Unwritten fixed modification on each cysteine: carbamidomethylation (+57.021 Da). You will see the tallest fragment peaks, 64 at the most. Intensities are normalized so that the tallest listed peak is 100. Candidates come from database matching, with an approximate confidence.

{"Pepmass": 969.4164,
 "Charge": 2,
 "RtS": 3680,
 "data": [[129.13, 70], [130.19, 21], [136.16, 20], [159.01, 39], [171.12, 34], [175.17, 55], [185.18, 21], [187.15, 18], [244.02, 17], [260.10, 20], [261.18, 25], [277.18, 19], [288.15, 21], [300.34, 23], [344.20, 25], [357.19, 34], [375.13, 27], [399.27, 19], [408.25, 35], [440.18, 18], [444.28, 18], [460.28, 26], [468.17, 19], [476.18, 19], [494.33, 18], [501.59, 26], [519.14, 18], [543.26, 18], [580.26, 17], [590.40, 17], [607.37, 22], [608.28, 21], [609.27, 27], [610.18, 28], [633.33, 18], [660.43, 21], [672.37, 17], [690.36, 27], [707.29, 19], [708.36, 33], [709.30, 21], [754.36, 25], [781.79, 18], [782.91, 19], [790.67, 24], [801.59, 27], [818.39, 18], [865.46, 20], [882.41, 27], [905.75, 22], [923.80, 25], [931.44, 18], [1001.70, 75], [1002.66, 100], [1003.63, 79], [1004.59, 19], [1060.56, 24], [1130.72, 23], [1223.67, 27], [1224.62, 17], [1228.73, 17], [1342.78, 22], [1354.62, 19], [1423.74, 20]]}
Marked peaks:
mz,ion
129.13,y(1)-18
159.01,b(2)
408.25,y(3)
357.19,b(4)-18
375.13,b(4)
882.41,y(7)
261.18,y(2)
754.36,y(6)
607.37,y(5)
260.10,b(3)
136.16,immonium Y
865.46,y(7)-17
633.33,b(6)-18
494.33,a(5)
Putative peptide: TGTDFEYELQM(ox)AQM(ox)NK
Reliability: 99%
Modifications: oxidation on M11 and oxidation on M14 | Molecular formula: C81H124N20O31S2 | Bond coverage: 8 of 15 | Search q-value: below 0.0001 | Stretches of unproven order: T1-G2, F5-L9, A12-Q13, N15-K16

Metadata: The sample was prepared from Mycolicibacterium smegmatis. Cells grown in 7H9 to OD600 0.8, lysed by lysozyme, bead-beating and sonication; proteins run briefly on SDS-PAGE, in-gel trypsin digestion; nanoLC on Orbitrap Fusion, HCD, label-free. Sample details: material: whole cells; medium: Middlebrook 7H9; time: mid-exponential phase (OD600 0.8); genotype: wild type. Enzymatic digestion was performed using trypsin. Instrument: Orbitrap Fusion. The fragment scans are low resolution (about ±0.5 m/z).